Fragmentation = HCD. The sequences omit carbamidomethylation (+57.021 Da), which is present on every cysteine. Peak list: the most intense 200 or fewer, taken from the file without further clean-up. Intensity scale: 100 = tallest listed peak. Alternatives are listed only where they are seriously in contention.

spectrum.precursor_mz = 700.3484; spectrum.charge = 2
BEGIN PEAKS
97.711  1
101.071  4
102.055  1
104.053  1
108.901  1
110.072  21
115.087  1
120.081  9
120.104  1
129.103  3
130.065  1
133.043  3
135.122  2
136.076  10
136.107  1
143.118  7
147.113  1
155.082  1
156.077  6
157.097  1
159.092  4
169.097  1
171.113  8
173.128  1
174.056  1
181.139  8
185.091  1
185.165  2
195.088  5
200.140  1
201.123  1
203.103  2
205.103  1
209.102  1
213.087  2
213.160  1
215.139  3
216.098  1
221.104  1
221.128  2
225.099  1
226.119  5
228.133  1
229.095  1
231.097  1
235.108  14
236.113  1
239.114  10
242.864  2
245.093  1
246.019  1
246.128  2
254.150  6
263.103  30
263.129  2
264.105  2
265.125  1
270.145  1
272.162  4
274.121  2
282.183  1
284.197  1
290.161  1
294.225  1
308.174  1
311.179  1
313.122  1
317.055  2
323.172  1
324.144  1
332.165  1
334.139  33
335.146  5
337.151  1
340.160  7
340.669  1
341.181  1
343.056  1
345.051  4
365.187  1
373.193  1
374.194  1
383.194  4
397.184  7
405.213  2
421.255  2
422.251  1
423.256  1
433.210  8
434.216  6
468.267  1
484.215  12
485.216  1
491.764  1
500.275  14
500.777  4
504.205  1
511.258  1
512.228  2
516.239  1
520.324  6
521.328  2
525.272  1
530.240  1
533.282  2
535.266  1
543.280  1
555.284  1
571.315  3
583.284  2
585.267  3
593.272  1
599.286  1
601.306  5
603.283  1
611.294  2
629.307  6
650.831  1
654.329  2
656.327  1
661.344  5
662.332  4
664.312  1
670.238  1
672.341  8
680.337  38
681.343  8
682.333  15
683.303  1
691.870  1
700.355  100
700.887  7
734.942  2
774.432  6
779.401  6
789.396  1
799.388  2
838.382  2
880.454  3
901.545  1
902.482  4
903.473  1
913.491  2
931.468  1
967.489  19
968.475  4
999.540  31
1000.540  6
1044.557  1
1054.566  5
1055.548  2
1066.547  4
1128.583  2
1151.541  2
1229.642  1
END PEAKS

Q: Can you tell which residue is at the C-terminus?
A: Histidine [H].

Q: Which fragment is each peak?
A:
156.077 → y1
340.160 → y3
397.184 → y4
484.215 → y5
583.284 → y6
680.337 → y7
340.669 → y7²⁺
779.401 → y8
880.454 → y9
967.489 → y10
1066.547 → y11
263.103 → b2
334.139 → b3
433.210 → b4
225.099 → y2-H2O
662.332 → y7-H2O
245.093 → b2-H2O
603.283 → b6-H2O
235.108 → a2
405.213 → a4
143.118 → AV-CO internal
155.082 → GP internal
157.097 → PS-CO internal
171.113 → AV internal
173.128 → TV-CO internal
185.091 → PS internal
201.123 → TV internal
341.181 → PVSG internal
110.072 → Imm-H
120.081 → Imm-F
236.113 → a2 isotope
264.105 → b2 isotope
335.146 → b3 isotope
485.216 → y5 isotope
681.343 → y7 isotope

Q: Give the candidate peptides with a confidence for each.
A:
1) DFAVSTVPVSGPSH, 99%

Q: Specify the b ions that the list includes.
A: b2, b3 and b4.